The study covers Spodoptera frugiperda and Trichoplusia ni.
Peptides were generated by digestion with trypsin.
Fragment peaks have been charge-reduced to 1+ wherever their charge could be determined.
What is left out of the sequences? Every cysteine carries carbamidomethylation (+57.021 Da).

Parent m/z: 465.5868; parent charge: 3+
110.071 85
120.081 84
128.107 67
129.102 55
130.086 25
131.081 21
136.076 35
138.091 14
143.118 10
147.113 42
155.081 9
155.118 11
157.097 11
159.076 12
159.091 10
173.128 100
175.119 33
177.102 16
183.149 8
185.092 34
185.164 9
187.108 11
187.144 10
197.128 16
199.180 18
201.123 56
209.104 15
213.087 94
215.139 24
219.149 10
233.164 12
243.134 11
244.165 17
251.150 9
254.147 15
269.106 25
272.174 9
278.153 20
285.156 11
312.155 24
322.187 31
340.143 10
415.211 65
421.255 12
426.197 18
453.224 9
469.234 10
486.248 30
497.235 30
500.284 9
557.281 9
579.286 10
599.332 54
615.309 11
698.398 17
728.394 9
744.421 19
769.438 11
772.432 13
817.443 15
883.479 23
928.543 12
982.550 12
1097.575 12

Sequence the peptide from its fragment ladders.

The precursor at m/z 465.5868, charge 3+, has a neutral mass of 1393.739 Da.

y ions: C-terminus first, starting mass water plus a proton (19.018):
y1 147.113: +128.095 = K
y2 278.153: +131.040 = M
y3 415.211: +137.058 = H
y4 486.248: +71.037 = A
y5 599.332: +113.084 = L/I
y6 698.398: +99.066 = V
y7 769.438: +71.040 = A
y8 883.479: +114.041 = N
y9 982.550: +99.071 = V
y10 1097.575: +115.025 = D
Interval from the last y ion to the full peptide (MH+): 297.17 = a gap, not read here

Putting the steps together: [297.17 Da]DVNAVLAHMK. This is not a full sequence. I and L are not distinguished.

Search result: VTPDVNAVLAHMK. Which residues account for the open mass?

297.17: VTP, 297.169 by calculation
Calculated mass 1393.739 Da; observed 1393.739 Da.

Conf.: 99%
Matched peaks:
| m/z | ion |
|---|---|
| 110.071 | H immonium |
| 129.102 | y1-18 |
| 130.086 | y1-17 |
| 147.113 | y1 |
| 173.128 | a2 |
| 201.123 | b2 |
| 278.153 | y2 |
| 285.156 | internal VNA |
| 312.155 | internal PDV |
| 322.187 | internal LAH |
| 340.143 | internal AHM |
| 415.211 | y3 |
| 421.255 | internal VLAH |
| 426.197 | internal PDVN |
| 453.224 | internal LAHM |
| 486.248 | y4 |
| 497.235 | internal PDVNA |
| 599.332 | y5 |
| 698.398 | y6 |
| 769.438 | y7 |
| 883.479 | y8 |
| 982.550 | y9 |
| 1097.575 | y10 |